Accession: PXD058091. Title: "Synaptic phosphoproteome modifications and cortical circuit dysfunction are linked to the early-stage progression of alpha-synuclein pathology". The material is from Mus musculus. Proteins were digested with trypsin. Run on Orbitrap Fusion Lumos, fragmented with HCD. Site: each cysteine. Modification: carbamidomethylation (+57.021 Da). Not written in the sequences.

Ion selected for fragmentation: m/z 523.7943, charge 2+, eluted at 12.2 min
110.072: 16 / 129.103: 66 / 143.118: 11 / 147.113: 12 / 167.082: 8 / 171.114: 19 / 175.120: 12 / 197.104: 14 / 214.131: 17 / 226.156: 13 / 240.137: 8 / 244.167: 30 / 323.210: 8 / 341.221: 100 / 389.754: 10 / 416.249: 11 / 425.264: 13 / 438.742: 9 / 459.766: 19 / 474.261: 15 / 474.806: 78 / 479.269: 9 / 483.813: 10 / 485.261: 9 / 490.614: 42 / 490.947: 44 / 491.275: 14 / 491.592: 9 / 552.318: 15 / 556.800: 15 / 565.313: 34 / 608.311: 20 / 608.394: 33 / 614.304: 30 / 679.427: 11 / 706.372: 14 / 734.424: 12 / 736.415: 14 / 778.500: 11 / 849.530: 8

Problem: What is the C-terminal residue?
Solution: Lysine [K].

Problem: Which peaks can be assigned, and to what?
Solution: 147.113: y1, 244.167: y2, 341.221: y3, 438.742: y7++, 474.261: y8++, 171.114: b2, 706.372: b6, 129.103: y1-H2O, 226.156: y2-H2O, 323.210: y3-H2O, 679.427: y6-H3PO4, 778.500: y7-H3PO4, 389.754: y7-H3PO4++, 849.530: y8-H3PO4, 608.394: b6-H3PO4, 143.118: a2, 474.806: parent-H3PO4++

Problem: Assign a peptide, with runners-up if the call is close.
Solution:
  VAVVRT[Phospho]PPK (confidence 0.99)

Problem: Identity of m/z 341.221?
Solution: That peak, m/z 341.221, is y3: the last 3 residues (PPK), charge 1+.

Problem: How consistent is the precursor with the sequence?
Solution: m/z calculated: 523.7915. Resulting error: +5.3 ppm.

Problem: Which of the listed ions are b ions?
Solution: b2 and b6.

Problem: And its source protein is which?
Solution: Microtubule-associated protein tau (Mapt, P10637), residues 518 to 526.